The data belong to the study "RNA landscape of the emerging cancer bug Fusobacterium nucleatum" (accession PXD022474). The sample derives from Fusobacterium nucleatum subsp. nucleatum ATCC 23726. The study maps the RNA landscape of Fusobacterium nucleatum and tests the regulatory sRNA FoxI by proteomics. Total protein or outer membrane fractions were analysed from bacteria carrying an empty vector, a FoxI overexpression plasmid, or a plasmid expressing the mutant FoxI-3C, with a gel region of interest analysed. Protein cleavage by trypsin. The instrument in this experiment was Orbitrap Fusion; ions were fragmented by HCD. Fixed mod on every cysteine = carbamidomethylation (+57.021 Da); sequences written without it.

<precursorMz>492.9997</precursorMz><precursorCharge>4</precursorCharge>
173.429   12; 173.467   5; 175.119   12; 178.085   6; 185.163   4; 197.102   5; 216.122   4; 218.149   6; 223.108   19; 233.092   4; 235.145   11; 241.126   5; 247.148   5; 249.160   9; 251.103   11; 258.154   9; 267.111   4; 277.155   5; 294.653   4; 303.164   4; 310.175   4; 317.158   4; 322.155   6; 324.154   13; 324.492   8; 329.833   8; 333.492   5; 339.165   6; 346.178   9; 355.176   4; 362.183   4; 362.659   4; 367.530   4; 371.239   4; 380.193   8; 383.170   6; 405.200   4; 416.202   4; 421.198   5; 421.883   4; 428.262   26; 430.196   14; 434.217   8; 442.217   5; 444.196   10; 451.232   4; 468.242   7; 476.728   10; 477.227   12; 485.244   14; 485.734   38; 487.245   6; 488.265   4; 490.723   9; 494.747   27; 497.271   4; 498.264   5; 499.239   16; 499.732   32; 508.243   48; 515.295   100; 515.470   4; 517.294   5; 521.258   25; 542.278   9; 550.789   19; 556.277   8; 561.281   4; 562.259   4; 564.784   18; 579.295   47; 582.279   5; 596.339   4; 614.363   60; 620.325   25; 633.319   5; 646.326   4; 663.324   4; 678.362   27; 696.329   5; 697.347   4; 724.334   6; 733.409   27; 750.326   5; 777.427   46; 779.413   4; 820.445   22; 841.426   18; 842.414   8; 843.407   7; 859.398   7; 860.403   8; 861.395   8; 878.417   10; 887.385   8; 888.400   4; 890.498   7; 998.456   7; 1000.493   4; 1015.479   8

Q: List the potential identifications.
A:
1. KYGFHGTSHLYVSGIM[Oxidation]R, 0.99

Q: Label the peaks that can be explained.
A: 175.12 = y1; 322.16 = y2; 579.30 = y5; 678.36 = y6; 841.43 = y7; 633.32 = b5; 317.16 = b5 2+; 878.42 = b8; 1015.48 = b9; 508.24 = b9 2+; 339.17 = b9 3+; 564.78 = b10 2+; 646.33 = b11 2+; 371.24 = y3-CH4SO; 428.26 = y4-CH4SO; 515.30 = y5-CH4SO; 561.28 = y5-H2O; 562.26 = y5-NH3; 614.36 = y6-CH4SO; 777.43 = y7-CH4SO; 860.40 = b8-H2O; 861.40 = b8-NH3; 998.46 = b9-NH3; 499.24 = b9-H2O 2+; 499.73 = b9-NH3 2+; 556.28 = b10-NH3 2+; 383.17 = internal HGTS
Probable second peptide in the scan: YSLVSSEAK [z=2] - 218.15 = y2; 251.10 = b2; 521.26 = y5; 620.33 = y6; 733.41 = y7; 820.45 = y8